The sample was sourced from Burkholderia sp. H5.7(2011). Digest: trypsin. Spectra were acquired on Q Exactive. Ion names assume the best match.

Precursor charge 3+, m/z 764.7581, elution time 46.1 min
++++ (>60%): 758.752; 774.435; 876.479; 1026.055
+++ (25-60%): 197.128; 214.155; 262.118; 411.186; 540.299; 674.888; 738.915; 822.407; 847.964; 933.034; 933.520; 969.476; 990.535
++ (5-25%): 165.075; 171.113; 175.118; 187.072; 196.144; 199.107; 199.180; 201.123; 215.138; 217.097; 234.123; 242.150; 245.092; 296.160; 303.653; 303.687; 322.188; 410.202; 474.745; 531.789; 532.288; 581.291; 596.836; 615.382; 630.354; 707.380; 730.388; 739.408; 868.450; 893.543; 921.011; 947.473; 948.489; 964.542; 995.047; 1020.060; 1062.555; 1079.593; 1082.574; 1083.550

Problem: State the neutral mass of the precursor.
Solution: Neutral mass: 2291.252 Da; formula: (m/z − 1.00728) × 3.

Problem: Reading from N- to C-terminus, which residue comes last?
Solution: Arginine, R.

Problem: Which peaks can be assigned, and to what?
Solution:
175.118 → y1 +R
1079.593 → y9
540.299 → y9^2+
596.836 → y10^2+ +L
674.888 → y12^2+ +GV
738.915 → y13^2+ +Q
774.435 → y14^2+ +A
847.964 → y15^2+ +F
876.479 → y16^2+ +G
990.535 → y18^2+ +DL
1026.055 → y19^2+ +A
242.150 → b2 +QL
531.789 → y9-NH3^2+
296.160 → b3-NH3
410.202 → b4-H2O
411.186 → b4-NH3
581.291 → b6-NH3
1083.550 → b11-NH3
214.155 → a2
758.752 → parent-H2O^3+
171.113 → internal-LG
187.072 → internal-AD
201.123 → internal-SL
532.288 → y9-NH3^2+ isotope

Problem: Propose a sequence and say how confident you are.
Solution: {"QLADLGFAQGVLPPQERPSLR": "confident"}

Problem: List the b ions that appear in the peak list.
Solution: b2.